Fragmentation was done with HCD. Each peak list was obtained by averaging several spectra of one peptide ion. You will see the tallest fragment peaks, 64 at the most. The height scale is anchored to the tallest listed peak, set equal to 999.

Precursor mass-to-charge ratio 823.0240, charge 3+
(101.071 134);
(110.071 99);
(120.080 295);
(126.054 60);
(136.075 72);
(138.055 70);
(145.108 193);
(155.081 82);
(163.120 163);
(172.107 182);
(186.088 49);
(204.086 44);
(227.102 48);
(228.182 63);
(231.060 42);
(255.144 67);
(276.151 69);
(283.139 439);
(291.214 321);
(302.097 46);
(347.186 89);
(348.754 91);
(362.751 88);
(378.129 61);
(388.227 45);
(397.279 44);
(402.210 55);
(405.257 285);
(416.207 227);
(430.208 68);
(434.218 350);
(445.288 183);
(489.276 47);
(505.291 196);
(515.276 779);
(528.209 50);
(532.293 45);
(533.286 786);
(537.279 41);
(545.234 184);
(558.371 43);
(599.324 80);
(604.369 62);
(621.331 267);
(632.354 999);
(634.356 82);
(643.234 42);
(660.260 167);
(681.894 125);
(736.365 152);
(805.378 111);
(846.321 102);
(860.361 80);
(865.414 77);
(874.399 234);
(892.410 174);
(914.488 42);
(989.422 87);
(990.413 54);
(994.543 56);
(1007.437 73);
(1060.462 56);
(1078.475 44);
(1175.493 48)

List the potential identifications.
(+144.10)-MASVVPGQFDDADSS(+79.97)DSENK(+144.10), probability 0.85; else (+144.10)-MASVVPGQFDDADS(+79.97)SDSENK(+144.10), probability 0.15

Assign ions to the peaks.
291.214 y1 +K(+144.10), 405.257 y2 +N, 621.331 y4 +SE, 276.151 b1 +(+144.10)-M, 347.186 b2 +A, 434.218 b3 +S, 533.286 b4 +V, 632.354 b5 +V, 914.488 b8 +PGQ, 388.227 y2-NH3, 805.378 y6-H3PO4, 892.410 y7-H3PO4, 1007.437 y8-H3PO4, 1078.475 y9-H3PO4, 416.207 b3-H2O, 515.276 b4-H2O, 505.291 a4, 604.369 a5, 155.081 internal PG, 186.088 internal GQ, 231.060 internal DD, 283.139 internal PGQ, 302.097 internal DDA, 378.129 internal FDD, 430.208 internal PGQF, 545.234 internal PGQFD, 660.260 internal PGQFDD, 101.071 immonium Q, 120.080 immonium F, 145.108 tag ion